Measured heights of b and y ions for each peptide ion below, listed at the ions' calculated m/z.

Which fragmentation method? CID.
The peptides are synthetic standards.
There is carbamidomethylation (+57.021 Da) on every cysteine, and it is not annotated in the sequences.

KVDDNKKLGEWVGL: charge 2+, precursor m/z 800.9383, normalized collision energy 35
343.198  5 b3
458.225  18 b4
471.274  1 b8²⁺
474.271  4 y4
499.785  1 b9²⁺
564.306  4 b10²⁺
572.267  4 b5
629.843  4 y11²⁺
657.346  19 b11²⁺
660.335  2 y6
687.357  15 y12²⁺
700.362  13 b6
706.880  100 b12²⁺
735.391  28 b13²⁺
736.891  18 y13²⁺
773.419  7 y7
828.457  11 b7
901.514  15 y8
941.541  11 b8
998.563  4 b9
1029.609  5 y9
1127.605  15 b10
1143.652  23 y10
1258.679  9 y11
1313.685  2 b11
1373.706  4 y12
1472.774  1 y13

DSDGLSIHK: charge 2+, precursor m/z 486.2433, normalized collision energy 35
147.113  7 y1
203.066  17 b2
284.172  26 y2
318.093  9 b3
327.700  24 y6²⁺
375.115  15 b4
385.214  52 y7²⁺
397.256  11 y3
428.730  100 y8²⁺
575.231  7 b6
597.372  20 y5
654.393  80 y6
688.315  4 b7
769.420  57 y7
825.374  46 b8

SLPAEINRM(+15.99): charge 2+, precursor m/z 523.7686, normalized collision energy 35
166.053  2 y1
201.123  1 b2
423.711  100 y7²⁺
436.197  2 y3
498.256  1 b5
549.281  2 y4
678.324  2 y5
846.414  5 y7
881.484  2 b8

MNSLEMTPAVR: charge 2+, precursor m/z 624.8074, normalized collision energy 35
246.091  19 b2
272.166  1 y5²⁺
274.187  4 y2
333.123  13 b3
345.224  3 y3
402.208  5 y7²⁺
442.277  99 y4
446.207  15 b4
458.750  6 y8²⁺
502.266  4 y9²⁺
543.325  71 y5
559.287  10 y10²⁺
575.249  29 b5
674.365  85 y6
706.290  16 b6
803.408  100 y7
807.338  20 b7
904.390  1 b8
916.492  24 y8
975.427  3 b9
1003.524  48 y9
1074.496  13 b10
1117.567  4 y10

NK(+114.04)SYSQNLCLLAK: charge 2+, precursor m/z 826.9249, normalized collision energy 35
331.234  13 y3
357.188  37 b2
411.691  1 b6²⁺
444.220  26 b3
468.712  2 b7²⁺
480.271  2 y8²⁺
523.787  1 y9²⁺
604.349  26 y5
605.269  10 b9²⁺
607.283  18 b4
648.834  5 y11²⁺
661.812  6 b10²⁺
694.315  12 b5
717.433  15 y6
718.354  8 b11²⁺
753.872  10 b12²⁺
769.903  97 y12²⁺
831.476  3 y7
936.417  4 b7
959.534  24 y8
1046.566  83 y9
1049.501  13 b8
1209.630  62 y10
1296.662  100 y11
1322.616  14 b10
1435.700  18 b11
1506.737  11 b12

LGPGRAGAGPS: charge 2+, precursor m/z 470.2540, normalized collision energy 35
171.113  1 b2
203.103  5 y2
260.124  3 y3
369.206  1 b9²⁺
385.201  100 y9²⁺
388.183  2 y5
413.712  25 y10²⁺
417.733  12 b10²⁺
459.220  3 y6
481.288  2 b5
552.325  2 b6
609.347  2 b7
615.321  1 y7
672.342  2 y8
680.384  8 b8
737.405  6 b9
769.395  5 y9
826.417  2 y10

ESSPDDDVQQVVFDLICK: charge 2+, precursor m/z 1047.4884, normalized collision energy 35
307.143  6 y2
401.167  1 b4
420.228  10 y3
516.194  2 b5
533.312  18 y4
625.334  2 y10²⁺
631.221  3 b6
648.339  26 y5
674.868  4 y11²⁺
732.382  2 y12²⁺
746.247  3 b7
789.895  4 y13²⁺
795.407  91 y6
845.316  12 b8
847.409  2 y14²⁺
894.475  89 y7
895.935  100 y15²⁺
939.451  54 y16²⁺
973.375  20 b9
982.967  8 y17²⁺
993.544  49 y8
1101.433  8 b10
1121.602  39 y9
1200.501  19 b11
1249.661  57 y10
1299.570  22 b12
1348.729  18 y11
1446.638  8 b13
1463.756  12 y12
1561.665  6 b14
1578.783  6 y13
1674.749  3 b15
1693.810  2 y14
1787.833  6 b16
1790.863  2 y15
1947.864  2 b17

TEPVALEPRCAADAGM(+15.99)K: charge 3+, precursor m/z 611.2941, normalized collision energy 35
231.098  10 b2
498.256  4 b5
546.750  8 y10²⁺
667.813  6 y12²⁺
703.332  4 y13²⁺
752.866  2 y14²⁺
801.392  100 y15²⁺

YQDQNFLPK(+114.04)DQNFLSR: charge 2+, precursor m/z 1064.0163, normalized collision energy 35
375.235  2 y3
407.156  1 b3
522.303  2 y4
535.215  1 b4
609.815  3 y9²⁺
636.346  2 y5
649.258  2 b5
666.357  1 y10²⁺
746.347  2 b11²⁺
764.405  11 y6
796.326  4 b6
879.432  9 y7
909.410  10 b7
918.455  5 y14²⁺
1121.570  2 y8
1218.623  100 y9
1248.601  3 b9
1331.707  17 y10
1363.628  3 b10
1478.775  5 y11
1592.818  3 y12

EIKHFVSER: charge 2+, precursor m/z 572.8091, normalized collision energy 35
175.119  42 y1
387.698  100 y6²⁺
391.194  25 y3
451.746  50 y7²⁺
490.262  42 y4
508.288  67 b4
637.330  50 y5
774.389  92 y6
902.484  8 y7
970.499  17 b8

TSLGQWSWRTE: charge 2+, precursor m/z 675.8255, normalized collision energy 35
249.108  14 y2
302.171  7 b3
359.193  5 b4
405.209  53 y3
432.704  4 y6²⁺
487.251  24 b5
496.733  9 y7²⁺
525.244  7 y8²⁺
551.775  14 b9²⁺
581.786  85 y9²⁺
591.289  54 y4
602.299  62 b10²⁺
625.302  18 y10²⁺
678.321  3 y5
760.362  17 b7
864.400  100 y6
946.442  14 b8
992.458  21 y7
1049.480  53 y8
1102.543  38 b9
1162.564  12 y9
1203.591  5 b10

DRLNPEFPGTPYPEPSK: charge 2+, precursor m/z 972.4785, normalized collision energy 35
331.198  31 y3
385.219  2 b3
459.732  2 y8²⁺
460.240  2 y4
488.243  2 y9²⁺
499.262  14 b4
513.754  2 b9²⁺
557.293  44 y5
596.315  4 b5
610.303  2 y11²⁺
612.804  1 b11²⁺
674.825  2 y12²⁺
694.336  2 b12²⁺
720.356  4 y6
723.351  1 y13²⁺
725.358  36 b6
742.862  4 b13²⁺
780.372  1 y14²⁺
807.383  4 b14²⁺
817.409  41 y7
836.914  2 y15²⁺
855.910  10 b15²⁺
872.426  100 b7
899.426  8 b16²⁺
914.965  81 y16²⁺
918.457  16 y8
1026.500  6 b9
1072.531  83 y10
1127.548  41 b10
1219.599  20 y11
1224.601  1 b11
1348.642  1 y12
1387.664  76 b12
1445.695  20 y13
1484.717  2 b13
1559.738  1 y14
1613.759  55 b14
1672.822  1 y15

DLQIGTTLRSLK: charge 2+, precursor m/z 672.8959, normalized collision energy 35
229.118  7 b2
260.197  12 y2
347.229  4 y3
357.177  21 b3
359.235  2 y6²⁺
409.758  1 y7²⁺
438.269  3 y8²⁺
470.261  6 b4
494.811  6 y9²⁺
499.785  5 b9²⁺
503.330  7 y4
527.282  12 b5
543.301  6 b10²⁺
558.840  25 y10²⁺
599.843  8 b11²⁺
615.382  100 y11²⁺
616.414  31 y5
628.330  8 b6
717.462  14 y6
729.378  6 b7
818.509  13 y7
842.462  5 b8
875.531  68 y8
988.615  28 y9
998.563  5 b9
1085.595  7 b10
1116.674  3 y10
1198.679  13 b11